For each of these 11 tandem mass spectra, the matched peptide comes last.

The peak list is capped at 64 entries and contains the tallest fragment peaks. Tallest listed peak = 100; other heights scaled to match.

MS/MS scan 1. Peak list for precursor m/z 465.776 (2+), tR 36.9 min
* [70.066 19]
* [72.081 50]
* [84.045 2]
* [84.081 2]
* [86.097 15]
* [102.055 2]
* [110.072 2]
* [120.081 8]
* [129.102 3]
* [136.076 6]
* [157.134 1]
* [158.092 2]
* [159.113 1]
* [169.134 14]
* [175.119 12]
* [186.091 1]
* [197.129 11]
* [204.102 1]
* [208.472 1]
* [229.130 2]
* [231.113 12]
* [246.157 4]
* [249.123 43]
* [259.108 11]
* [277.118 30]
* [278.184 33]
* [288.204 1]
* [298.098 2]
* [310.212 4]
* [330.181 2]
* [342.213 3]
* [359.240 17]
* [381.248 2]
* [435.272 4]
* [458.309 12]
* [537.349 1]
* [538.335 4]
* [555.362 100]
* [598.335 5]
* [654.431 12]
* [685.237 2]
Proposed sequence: EFVPVLAR
Estimated probability: 0.99
Next best: none in contention
Elemental formula: C44H71N11O11
Share of listed intensity explained: 90%
Bond coverage: 6 of 7
Fragment ions: 175.119 -> y1+; 246.157 -> y2+; 359.240 -> y3+; 458.309 -> y4+; 555.362 -> y5+; 278.184 -> y5++; 654.431 -> y6+; 277.118 -> b2+; 158.092 -> y1-NH3+; 229.130 -> y2-NH3+; 342.213 -> y3-NH3+; 538.335 -> y5-NH3+; 259.108 -> b2-H2O+; 102.055 -> a1+; 249.123 -> a2+; 169.134 -> int. VP-CO; 197.129 -> int. VP; 310.212 -> int. PVL; 381.248 -> int. PVLA; 70.066 -> imm(P); 72.081 -> imm(V); 84.045 -> imm(E-H2O); 86.097 -> imm(L/I); 120.081 -> imm(F)

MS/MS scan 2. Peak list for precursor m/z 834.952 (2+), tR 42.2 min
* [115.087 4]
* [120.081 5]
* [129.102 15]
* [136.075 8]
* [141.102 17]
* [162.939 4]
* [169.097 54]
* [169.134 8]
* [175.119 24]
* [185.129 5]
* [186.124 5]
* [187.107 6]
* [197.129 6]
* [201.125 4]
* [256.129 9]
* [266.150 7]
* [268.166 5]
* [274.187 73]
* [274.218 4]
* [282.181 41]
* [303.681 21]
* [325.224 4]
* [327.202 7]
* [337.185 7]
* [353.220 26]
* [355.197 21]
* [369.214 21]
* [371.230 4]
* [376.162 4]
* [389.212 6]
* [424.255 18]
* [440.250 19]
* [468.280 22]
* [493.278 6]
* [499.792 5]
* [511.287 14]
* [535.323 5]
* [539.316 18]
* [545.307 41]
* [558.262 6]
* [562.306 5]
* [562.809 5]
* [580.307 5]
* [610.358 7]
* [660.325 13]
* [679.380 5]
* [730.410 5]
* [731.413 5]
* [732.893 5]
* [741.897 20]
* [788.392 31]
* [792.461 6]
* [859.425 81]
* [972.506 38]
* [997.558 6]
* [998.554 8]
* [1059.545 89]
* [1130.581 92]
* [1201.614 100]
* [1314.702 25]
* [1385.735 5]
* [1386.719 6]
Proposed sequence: VSPALAASLAQDGVDVR
Estimated probability: 0.99
Next best: none in contention
Elemental formula: C71H121N21O25
Share of listed intensity explained: 82%
Bond coverage: 14 of 16
Fragment ions: 175.119 -> y1+; 274.187 -> y2+; 389.212 -> y3+; 545.307 -> y5+; 660.325 -> y6+; 788.392 -> y7+; 859.425 -> y8+; 972.506 -> y9+; 1059.545 -> y10+; 1130.581 -> y11+; 1201.614 -> y12+; 1314.702 -> y13+; 1385.735 -> y14+; 741.897 -> y15++; 187.107 -> b2+; 355.197 -> b4+; 468.280 -> b5+; 539.316 -> b6+; 610.358 -> b7+; 732.893 -> y15-H2O++; 169.097 -> b2-H2O+; 266.150 -> b3-H2O+; 337.185 -> b4-H2O+; 679.380 -> b8-H2O+; 792.461 -> b9-H2O+; 327.202 -> a4+; 185.129 -> int. AL; 201.125 -> int. SL; 256.129 -> int. SPA; 282.181 -> int. PAL; 353.220 -> int. PALA; 369.214 -> int. SPAL; 424.255 -> int. PALAA; 511.287 -> int. PALAAS

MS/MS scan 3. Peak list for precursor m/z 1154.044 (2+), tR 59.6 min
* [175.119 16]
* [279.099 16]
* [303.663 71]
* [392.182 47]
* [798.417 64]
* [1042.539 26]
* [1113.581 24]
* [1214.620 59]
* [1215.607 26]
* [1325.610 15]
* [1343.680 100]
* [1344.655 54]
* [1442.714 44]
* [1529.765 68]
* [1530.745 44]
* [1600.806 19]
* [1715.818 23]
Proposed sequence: YDLAEDASVETAMIFAELYR
Estimated probability: 0.99
Next best: none in contention
Elemental formula: C103H155N23O35S
Share of listed intensity explained: 71%
Bond coverage: 12 of 19
Fragment ions: 175.119 -> y1+; 798.417 -> y6+; 1042.539 -> y8+; 1113.581 -> y9+; 1214.620 -> y10+; 1343.680 -> y11+; 1442.714 -> y12+; 1529.765 -> y13+; 1600.806 -> y14+; 1715.818 -> y15+; 279.099 -> b2+; 392.182 -> b3+

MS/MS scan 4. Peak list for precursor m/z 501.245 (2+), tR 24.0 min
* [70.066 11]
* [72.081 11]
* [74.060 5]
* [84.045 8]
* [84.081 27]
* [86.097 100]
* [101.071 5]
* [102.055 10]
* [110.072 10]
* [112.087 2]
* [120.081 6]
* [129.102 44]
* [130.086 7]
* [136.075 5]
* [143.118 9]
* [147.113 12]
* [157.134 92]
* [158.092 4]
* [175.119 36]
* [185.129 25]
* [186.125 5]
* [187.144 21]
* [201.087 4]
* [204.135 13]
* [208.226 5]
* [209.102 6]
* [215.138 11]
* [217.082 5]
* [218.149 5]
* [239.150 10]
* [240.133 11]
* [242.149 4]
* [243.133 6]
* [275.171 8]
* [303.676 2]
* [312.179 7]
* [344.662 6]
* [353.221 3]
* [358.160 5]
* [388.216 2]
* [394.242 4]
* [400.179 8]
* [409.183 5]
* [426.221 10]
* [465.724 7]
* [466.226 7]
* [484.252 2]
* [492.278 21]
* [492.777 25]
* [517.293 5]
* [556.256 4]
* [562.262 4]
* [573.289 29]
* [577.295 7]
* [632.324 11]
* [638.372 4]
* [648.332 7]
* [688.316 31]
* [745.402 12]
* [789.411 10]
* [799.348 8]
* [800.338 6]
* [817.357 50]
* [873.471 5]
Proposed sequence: ALEDFNHR
Estimated probability: 0.99
Next best: none in contention
Elemental formula: C43H64N14O14
Share of listed intensity explained: 58%
Bond coverage: 7 of 7
Fragment ions: 175.119 -> y1+; 312.179 -> y2+; 426.221 -> y3+; 573.289 -> y4+; 688.316 -> y5+; 344.662 -> y5++; 817.357 -> y6+; 409.183 -> y6++; 465.724 -> y7++; 185.129 -> b2+; 158.092 -> y1-NH3+; 799.348 -> y6-H2O+; 800.338 -> y6-NH3+; 400.179 -> y6-H2O++; 157.134 -> a2+; 215.138 -> int. LE-CO; 243.133 -> int. LE; 358.160 -> int. LED; 84.045 -> imm(E-H2O); 86.097 -> imm(L/I); 102.055 -> imm(E); 110.072 -> imm(H); 112.087 -> imm(R-NH3); 120.081 -> imm(F); 466.226 -> y7++ isotope

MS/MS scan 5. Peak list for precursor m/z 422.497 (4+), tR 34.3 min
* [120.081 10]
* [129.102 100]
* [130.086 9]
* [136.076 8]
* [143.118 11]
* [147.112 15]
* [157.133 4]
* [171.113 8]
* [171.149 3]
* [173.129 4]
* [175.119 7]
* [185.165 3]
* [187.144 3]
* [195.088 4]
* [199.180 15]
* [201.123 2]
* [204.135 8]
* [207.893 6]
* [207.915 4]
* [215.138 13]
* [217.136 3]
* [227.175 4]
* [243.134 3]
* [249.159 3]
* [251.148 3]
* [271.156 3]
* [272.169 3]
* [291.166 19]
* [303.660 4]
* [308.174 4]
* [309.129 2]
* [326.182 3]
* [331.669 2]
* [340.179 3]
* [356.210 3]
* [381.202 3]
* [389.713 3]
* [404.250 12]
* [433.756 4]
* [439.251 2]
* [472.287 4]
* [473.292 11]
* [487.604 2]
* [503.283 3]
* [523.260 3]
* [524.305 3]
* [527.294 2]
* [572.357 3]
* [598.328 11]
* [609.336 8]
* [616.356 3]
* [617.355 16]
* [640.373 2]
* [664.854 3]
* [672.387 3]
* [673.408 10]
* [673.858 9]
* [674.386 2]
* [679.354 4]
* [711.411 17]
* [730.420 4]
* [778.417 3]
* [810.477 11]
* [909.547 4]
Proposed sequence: VKLENGHVVLGHISGK
Estimated probability: 0.99
Next best: none in contention
Elemental formula: C75H127N23O21
Share of listed intensity explained: 53%
Bond coverage: 11 of 15
Fragment ions: 147.112 -> y1+; 204.135 -> y2+; 291.166 -> y3+; 404.250 -> y4+; 271.156 -> y5++; 598.328 -> y6+; 711.411 -> y7+; 356.210 -> y7++; 810.477 -> y8+; 909.547 -> y9+; 609.336 -> y12++; 673.858 -> y13++; 778.417 -> b7+; 389.713 -> b7++; 439.251 -> b8++; 129.102 -> y1-H2O+; 130.086 -> y1-NH3+; 664.854 -> y13-H2O++; 381.202 -> b7-NH3++; 309.129 -> int. NGH

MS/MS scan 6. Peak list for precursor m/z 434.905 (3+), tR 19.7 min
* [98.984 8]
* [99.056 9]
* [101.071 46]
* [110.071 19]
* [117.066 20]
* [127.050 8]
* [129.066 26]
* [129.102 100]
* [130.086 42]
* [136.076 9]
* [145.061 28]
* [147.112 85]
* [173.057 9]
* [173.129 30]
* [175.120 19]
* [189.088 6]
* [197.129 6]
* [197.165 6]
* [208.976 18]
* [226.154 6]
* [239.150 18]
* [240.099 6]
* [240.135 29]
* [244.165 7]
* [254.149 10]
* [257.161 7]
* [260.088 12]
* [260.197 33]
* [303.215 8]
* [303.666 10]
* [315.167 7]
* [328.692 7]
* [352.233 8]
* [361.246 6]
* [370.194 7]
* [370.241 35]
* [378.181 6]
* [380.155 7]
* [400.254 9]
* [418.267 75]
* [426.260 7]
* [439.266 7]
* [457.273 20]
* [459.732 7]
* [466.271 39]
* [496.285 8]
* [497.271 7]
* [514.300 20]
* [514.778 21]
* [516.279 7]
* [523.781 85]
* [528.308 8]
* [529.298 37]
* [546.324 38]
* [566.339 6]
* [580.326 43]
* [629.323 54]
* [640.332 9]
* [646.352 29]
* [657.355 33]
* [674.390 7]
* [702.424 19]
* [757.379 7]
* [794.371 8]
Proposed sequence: KQLSGDQQASLK
Estimated probability: 0.99
Next best: none in contention
Elemental formula: C54H95N17O20
Share of listed intensity explained: 70%
Bond coverage: 9 of 11
Fragment ions: 147.112 -> y1+; 260.197 -> y2+; 418.267 -> y4+; 546.324 -> y5+; 674.390 -> y6+; 523.781 -> y10++; 257.161 -> b2+; 370.241 -> b3+; 457.273 -> b4+; 514.300 -> b5+; 629.323 -> b6+; 315.167 -> b6++; 757.379 -> b7+; 129.102 -> y1-H2O+; 130.086 -> y1-NH3+; 400.254 -> y4-H2O+; 528.308 -> y5-H2O+; 529.298 -> y5-NH3+; 657.355 -> y6-NH3+; 328.692 -> y6-H2O++; 514.778 -> y10-H2O++; 239.150 -> b2-H2O+; 240.135 -> b2-NH3+; 352.233 -> b3-H2O+; 439.266 -> b4-H2O+; 496.285 -> b5-H2O+; 497.271 -> b5-NH3+; 370.194 -> b7-H2O++; 117.066 -> int. SG-CO; 127.050 -> int. SG-H2O; 145.061 -> int. SG; 173.057 -> int. GD; 260.088 -> int. SGD; 101.071 -> imm(Q)

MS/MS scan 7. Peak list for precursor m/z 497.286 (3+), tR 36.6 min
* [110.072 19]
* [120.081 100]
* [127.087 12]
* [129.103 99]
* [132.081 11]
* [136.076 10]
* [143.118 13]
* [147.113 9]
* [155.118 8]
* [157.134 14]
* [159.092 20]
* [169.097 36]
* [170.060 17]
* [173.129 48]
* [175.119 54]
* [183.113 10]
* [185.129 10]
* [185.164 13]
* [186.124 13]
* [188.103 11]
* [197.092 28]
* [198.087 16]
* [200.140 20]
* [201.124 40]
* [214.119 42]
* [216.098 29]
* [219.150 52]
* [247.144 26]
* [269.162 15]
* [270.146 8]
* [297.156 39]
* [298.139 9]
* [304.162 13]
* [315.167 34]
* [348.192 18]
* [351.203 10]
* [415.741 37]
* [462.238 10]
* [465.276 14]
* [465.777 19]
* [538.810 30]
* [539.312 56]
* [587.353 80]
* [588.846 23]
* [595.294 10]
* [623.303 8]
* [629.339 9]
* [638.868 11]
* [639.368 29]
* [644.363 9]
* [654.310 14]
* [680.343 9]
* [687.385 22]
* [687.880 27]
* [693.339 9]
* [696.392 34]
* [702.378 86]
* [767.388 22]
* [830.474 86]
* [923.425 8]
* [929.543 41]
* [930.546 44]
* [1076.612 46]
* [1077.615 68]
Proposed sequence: VNTVFVKDGLLER
Estimated probability: 0.99
Next best: none in contention
Elemental formula: C67H112N18O20
Share of listed intensity explained: 60%
Bond coverage: 9 of 12
Fragment ions: 175.119 -> y1+; 304.162 -> y2+; 587.353 -> y5+; 702.378 -> y6+; 830.474 -> y7+; 415.741 -> y7++; 929.543 -> y8+; 465.276 -> y8++; 1076.612 -> y9+; 538.810 -> y9++; 638.868 -> y11++; 214.119 -> b2+; 315.167 -> b3+; 197.092 -> b2-NH3+; 297.156 -> b3-H2O+; 298.139 -> b3-NH3+; 186.124 -> a2+; 173.129 -> int. TV-CO; 183.113 -> int. TV-H2O; 188.103 -> int. NT-CO; 198.087 -> int. NT-H2O; 201.124 -> int. TV; 216.098 -> int. NT; 219.150 -> int. VF-CO; 247.144 -> int. VF; 348.192 -> int. TVF; 462.238 -> int. NTVF; 120.081 -> imm(F); 930.546 -> y8+ isotope

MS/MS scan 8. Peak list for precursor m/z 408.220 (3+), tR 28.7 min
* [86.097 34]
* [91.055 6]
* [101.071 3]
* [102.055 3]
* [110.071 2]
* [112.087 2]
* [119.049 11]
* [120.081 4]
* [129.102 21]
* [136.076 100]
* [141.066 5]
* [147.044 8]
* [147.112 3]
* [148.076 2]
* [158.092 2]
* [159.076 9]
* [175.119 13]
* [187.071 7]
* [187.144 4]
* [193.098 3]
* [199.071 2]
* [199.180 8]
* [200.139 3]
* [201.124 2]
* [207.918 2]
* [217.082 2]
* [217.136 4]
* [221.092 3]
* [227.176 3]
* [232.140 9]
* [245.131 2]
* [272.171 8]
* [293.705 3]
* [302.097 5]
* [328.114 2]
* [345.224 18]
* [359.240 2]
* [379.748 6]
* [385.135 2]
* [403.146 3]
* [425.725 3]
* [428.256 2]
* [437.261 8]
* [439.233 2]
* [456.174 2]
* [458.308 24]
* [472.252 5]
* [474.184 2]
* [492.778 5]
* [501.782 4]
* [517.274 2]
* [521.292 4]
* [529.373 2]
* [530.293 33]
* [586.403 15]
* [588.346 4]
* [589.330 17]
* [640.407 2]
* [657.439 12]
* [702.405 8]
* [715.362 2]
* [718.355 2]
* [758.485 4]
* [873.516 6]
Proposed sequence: YGEDTAKIIGR
Estimated probability: 0.99
Next best: none in contention
Elemental formula: C53H87N15O18
Share of listed intensity explained: 71%
Bond coverage: 10 of 10
Fragment ions: 175.119 -> y1+; 232.140 -> y2+; 345.224 -> y3+; 458.308 -> y4+; 586.403 -> y5+; 293.705 -> y5++; 657.439 -> y6+; 758.485 -> y7+; 379.748 -> y7++; 873.516 -> y8+; 437.261 -> y8++; 501.782 -> y9++; 530.293 -> y10++; 221.092 -> b2+; 158.092 -> y1-NH3+; 428.256 -> y8-H2O++; 492.778 -> y9-H2O++; 521.292 -> y10-H2O++; 193.098 -> a2+; 159.076 -> int. GE-CO; 187.071 -> int. GE; 199.071 -> int. DT-H2O; 199.180 -> int. II-CO; 200.139 -> int. AK; 217.082 -> int. DT; 227.176 -> int. II; 302.097 -> int. GED; 403.146 -> int. GEDT; 86.097 -> imm(L/I); 102.055 -> imm(E); 112.087 -> imm(R-NH3); 136.076 -> imm(Y)

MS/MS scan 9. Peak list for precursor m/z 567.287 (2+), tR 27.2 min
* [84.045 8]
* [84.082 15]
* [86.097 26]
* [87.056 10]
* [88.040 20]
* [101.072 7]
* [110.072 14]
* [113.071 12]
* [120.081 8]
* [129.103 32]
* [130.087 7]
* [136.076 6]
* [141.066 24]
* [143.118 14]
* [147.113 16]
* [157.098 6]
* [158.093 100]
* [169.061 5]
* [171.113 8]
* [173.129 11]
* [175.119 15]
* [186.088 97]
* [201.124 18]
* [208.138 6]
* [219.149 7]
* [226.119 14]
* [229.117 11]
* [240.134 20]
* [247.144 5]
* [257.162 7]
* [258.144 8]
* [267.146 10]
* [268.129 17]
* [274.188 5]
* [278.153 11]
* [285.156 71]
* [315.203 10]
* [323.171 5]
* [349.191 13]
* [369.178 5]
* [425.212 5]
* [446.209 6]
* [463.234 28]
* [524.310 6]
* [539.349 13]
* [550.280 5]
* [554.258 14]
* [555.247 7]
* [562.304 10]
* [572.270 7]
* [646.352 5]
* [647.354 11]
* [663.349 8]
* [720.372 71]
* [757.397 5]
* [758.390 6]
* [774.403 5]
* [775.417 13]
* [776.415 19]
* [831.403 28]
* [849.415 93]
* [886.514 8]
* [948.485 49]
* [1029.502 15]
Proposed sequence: NAVEGTVNAMK
Estimated probability: 0.99
Next best: none in contention
Elemental formula: C46H80N14O17S
Share of listed intensity explained: 73%
Bond coverage: 9 of 10
Fragment ions: 147.113 -> y1+; 278.153 -> y2+; 349.191 -> y3+; 463.234 -> y4+; 562.304 -> y5+; 663.349 -> y6+; 720.372 -> y7+; 849.415 -> y8+; 425.212 -> y8++; 948.485 -> y9+; 186.088 -> b2+; 285.156 -> b3+; 572.270 -> b6+; 129.103 -> y1-H2O+; 130.087 -> y1-NH3+; 446.209 -> y4-NH3+; 323.171 -> y6-H2O++; 831.403 -> y8-H2O+; 169.061 -> b2-NH3+; 267.146 -> b3-H2O+; 268.129 -> b3-NH3+; 554.258 -> b6-H2O+; 555.247 -> b6-NH3+; 87.056 -> a1+; 158.093 -> a2+; 257.162 -> a3+; 143.118 -> int. AV-CO; 171.113 -> int. AV; 173.129 -> int. TV-CO; 201.124 -> int. TV; 229.117 -> int. VE; 240.134 -> int. GTV-H2O; 258.144 -> int. GTV; 84.045 -> imm(E-H2O); 84.082 -> imm(K-NH3)

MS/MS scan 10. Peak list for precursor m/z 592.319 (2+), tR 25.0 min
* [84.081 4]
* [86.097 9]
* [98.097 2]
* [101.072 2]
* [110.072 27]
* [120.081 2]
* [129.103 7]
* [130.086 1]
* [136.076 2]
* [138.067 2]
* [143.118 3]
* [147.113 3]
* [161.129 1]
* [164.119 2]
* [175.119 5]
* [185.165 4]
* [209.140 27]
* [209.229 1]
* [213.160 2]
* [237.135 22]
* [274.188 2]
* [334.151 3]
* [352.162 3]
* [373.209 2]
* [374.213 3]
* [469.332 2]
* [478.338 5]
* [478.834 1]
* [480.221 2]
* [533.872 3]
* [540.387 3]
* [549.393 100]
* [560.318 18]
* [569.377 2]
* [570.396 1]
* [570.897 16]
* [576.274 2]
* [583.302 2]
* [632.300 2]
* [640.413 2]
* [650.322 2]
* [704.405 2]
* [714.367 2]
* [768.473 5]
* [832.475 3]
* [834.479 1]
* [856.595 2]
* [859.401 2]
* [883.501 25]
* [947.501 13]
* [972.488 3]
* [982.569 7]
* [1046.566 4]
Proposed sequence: HVDQAVLVM[Oxidation]R
Estimated probability: 0.99
Next best: none in contention
Elemental formula: C50H86N16O15S
Share of listed intensity explained: 49%
Bond coverage: 6 of 9
Fragment ions: 175.119 -> y1+; 832.475 -> y7+; 947.501 -> y8+; 1046.566 -> y9+; 237.135 -> b2+; 352.162 -> b3+; 480.221 -> b4+; 650.322 -> b6+; 569.377 -> y5-CH4SO+; 640.413 -> y6-CH4SO+; 768.473 -> y7-CH4SO+; 883.501 -> y8-CH4SO+; 982.569 -> y9-CH4SO+; 334.151 -> b3-H2O+; 209.140 -> a2+; 560.318 -> precursor-CH4SO++; 86.097 -> imm(L/I); 101.072 -> imm(Q); 110.072 -> imm(H)

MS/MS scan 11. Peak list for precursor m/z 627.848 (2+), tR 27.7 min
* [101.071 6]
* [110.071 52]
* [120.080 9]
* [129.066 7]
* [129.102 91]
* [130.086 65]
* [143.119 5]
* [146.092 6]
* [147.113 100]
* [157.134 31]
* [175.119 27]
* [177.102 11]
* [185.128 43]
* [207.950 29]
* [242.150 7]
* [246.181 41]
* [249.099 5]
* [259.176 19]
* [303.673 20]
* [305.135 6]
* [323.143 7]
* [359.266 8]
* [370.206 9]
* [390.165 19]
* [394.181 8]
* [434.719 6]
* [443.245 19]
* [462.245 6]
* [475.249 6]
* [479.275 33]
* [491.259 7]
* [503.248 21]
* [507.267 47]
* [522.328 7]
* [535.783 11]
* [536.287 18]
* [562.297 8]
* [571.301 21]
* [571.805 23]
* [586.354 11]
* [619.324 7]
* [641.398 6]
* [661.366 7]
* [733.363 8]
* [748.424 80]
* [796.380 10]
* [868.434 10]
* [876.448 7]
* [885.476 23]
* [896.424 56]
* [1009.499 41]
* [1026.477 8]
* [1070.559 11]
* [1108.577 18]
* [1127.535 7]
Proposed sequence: LAGQHPEYLVK
Estimated probability: 0.99
Next best: none in contention
Elemental formula: C58H91N15O16
Share of listed intensity explained: 80%
Bond coverage: 9 of 10
Fragment ions: 147.113 -> y1+; 246.181 -> y2+; 359.266 -> y3+; 522.328 -> y4+; 748.424 -> y6+; 885.476 -> y7+; 443.245 -> y7++; 1070.559 -> y9+; 535.783 -> y9++; 571.301 -> y10++; 185.128 -> b2+; 242.150 -> b3+; 370.206 -> b4+; 507.267 -> b5+; 733.363 -> b7+; 896.424 -> b8+; 1009.499 -> b9+; 1108.577 -> b10+; 129.102 -> y1-H2O+; 130.086 -> y1-NH3+; 562.297 -> y10-H2O++; 157.134 -> a2+; 479.275 -> a5+; 868.434 -> a8+; 619.324 -> precursor-NH3++; 129.066 -> int. AG; 323.143 -> int. GQH; 390.165 -> int. PEY; 394.181 -> int. AGQH; 503.248 -> int. PEYL; 101.071 -> imm(Q); 110.071 -> imm(H); 571.805 -> y10++ isotope

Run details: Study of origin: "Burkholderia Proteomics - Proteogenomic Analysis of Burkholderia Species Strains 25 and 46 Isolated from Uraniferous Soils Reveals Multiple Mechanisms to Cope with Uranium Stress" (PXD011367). The sample was prepared from Burkholderia sp. H5.7(2011). Protease used: trypsin. Spectra were acquired on Q Exactive.